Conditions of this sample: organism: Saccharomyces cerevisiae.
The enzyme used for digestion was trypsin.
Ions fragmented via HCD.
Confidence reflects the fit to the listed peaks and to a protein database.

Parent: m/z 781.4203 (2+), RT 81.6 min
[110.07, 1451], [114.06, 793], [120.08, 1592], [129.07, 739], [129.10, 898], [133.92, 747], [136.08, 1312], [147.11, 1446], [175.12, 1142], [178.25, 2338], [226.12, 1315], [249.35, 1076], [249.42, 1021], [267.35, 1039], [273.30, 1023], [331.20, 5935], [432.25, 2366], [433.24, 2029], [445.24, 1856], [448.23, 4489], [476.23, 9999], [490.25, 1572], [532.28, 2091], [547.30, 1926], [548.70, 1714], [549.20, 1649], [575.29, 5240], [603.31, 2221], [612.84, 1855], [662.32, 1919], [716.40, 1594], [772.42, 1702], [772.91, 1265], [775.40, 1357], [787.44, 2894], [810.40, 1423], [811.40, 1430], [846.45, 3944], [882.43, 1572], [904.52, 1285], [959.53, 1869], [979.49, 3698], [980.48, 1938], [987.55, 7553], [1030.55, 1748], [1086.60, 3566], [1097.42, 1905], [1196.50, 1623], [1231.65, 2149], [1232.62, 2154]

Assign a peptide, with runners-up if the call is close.
(-17.03)-QNLHVSIAIASNPSK
Reliability: 99%

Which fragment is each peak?
147.11 is y1+; 331.20 is y3+; 445.24 is y4+; 532.28 is y5+; 603.31 is y6+; 716.40 is y7+; 787.44 is y8+; 987.55 is y10+; 1086.60 is y11+; 476.23 is b4+; 575.29 is b5+; 662.32 is b6+; 775.40 is b7+; 846.45 is b8+; 959.53 is b9+; 1030.55 is b10+; 1231.65 is b12+; 129.10 is y1-H2O+; 448.23 is a4+; 547.30 is a5+; 772.42 is precursor-H2O++; 772.91 is precursor-NH3++; 110.07 is imm H

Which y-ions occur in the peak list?
y1, y3, y4, y5, y6, y7, y8, y10 and y11.

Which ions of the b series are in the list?
b4, b5, b6, b7, b8, b9, b10 and b12.